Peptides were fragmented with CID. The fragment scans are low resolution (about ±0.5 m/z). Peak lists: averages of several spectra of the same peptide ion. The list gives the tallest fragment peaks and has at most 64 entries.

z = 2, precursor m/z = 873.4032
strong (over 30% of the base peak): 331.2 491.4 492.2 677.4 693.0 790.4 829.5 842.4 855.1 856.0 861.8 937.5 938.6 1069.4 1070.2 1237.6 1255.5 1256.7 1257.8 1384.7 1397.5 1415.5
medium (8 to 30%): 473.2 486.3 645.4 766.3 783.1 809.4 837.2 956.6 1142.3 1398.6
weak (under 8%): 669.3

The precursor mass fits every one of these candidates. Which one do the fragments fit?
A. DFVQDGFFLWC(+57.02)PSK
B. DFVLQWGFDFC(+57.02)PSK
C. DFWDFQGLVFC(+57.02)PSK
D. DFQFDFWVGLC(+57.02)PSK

Answer: A
b and y ions matched in the spectrum: 12 for A, 6 for B, 4 for C and 5 for D.

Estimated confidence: 99%
Fragment ions: [(331.2, "y3"), (491.4, "y4"), (677.4, "y5"), (790.4, "y6"), (937.5, "y7"), (1384.7, "y11"), (693.0, "y11²⁺"), (809.4, "b7"), (956.6, "b8"), (1069.4, "b9"), (1255.5, "b10"), (1415.5, "b11"), (473.2, "b4-NH3"), (645.4, "b6-NH3"), (1237.6, "b10-H2O"), (492.2, "y4 M+1"), (938.6, "y7 M+1")]